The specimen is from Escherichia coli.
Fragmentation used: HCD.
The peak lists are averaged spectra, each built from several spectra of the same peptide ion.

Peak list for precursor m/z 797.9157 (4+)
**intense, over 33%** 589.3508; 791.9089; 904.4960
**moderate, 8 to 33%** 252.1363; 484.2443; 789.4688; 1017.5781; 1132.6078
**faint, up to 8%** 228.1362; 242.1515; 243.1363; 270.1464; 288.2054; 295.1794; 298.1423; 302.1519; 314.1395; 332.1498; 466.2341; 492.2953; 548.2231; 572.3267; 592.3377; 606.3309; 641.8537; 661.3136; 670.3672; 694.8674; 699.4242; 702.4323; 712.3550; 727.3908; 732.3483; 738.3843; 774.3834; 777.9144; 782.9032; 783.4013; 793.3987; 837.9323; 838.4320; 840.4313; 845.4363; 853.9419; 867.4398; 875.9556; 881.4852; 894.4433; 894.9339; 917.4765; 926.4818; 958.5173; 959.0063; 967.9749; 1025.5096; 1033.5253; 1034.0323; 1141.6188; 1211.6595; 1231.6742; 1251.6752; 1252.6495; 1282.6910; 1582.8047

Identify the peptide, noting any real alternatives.
1) GHHTDIAIIM(ox)GLA(me3)GNEPATVDIDSIPGFIR, almost certain

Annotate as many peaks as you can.
252.1363 [int. PAT-H2O], 270.1464 [int. PAT], 288.2054 [y2], 295.1794 [y5²⁺], 298.1423 [int. EPA], 302.1519 [int. PGF], 314.1395 [b3-H2O], 332.1498 [b3], 484.2443 [int. PATVD], 492.2953 [y4], 548.2231 [b5], 572.3267 [y5-NH3], 589.3508 [y5], 661.3136 [b6], 694.8674 [b13²⁺], 702.4323 [y6], 732.3483 [b7], 789.4688 [y7], 845.4363 [b8], 867.4398 [b25³⁺], 904.4960 [y8], 958.5173 [b9], 1017.5781 [y9], 1132.6078 [y10], 1211.6595 [b12-CH4SO], 1231.6742 [y11]

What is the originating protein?
L-serine dehydratase 1 (sdaA, P16095), residues 59 to 88.